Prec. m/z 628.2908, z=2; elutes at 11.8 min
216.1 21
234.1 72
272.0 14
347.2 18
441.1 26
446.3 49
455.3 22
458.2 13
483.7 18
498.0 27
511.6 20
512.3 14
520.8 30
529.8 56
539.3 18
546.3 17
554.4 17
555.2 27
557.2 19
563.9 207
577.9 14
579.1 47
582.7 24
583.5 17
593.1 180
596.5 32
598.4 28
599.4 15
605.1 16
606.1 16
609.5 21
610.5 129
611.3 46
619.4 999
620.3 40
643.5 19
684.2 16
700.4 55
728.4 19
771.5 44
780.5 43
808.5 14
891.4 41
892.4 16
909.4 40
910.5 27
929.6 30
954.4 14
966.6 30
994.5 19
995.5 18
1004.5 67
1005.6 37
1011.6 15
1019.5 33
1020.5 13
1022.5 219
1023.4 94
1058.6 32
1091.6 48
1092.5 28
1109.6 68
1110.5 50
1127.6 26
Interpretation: EC(cam)GERNYISK
Estimated confidence: confident
Mods: carbamidomethylation on C2
Elemental formula: C51H82N16O19S
Mass error: +0.6 ppm
Bond coverage: 4 of 9
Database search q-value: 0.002
Neutral mass: 1254.567 Da
Cleavage: one end was not made by the enzyme
Annotation:
619.4  precursor-H2O^2
1022.5  b8
563.9  y9^2
1023.4  b8+i
234.1  y2
1004.5  b8-H2O
1091.6  b9-H2O
780.5  y6
966.6  y8
216.1  y2-H2O

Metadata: The sample derives from Bacillus subtilis subsp. subtilis str. 168. The sample: strain: 168 trp+; material: cells (intracellular proteins); extract: Lys-C digest; method: LTQ Orbitrap Elite, CID. Fragmentation mode: CID. MS2 resolution: low (0.5 m/z tolerance).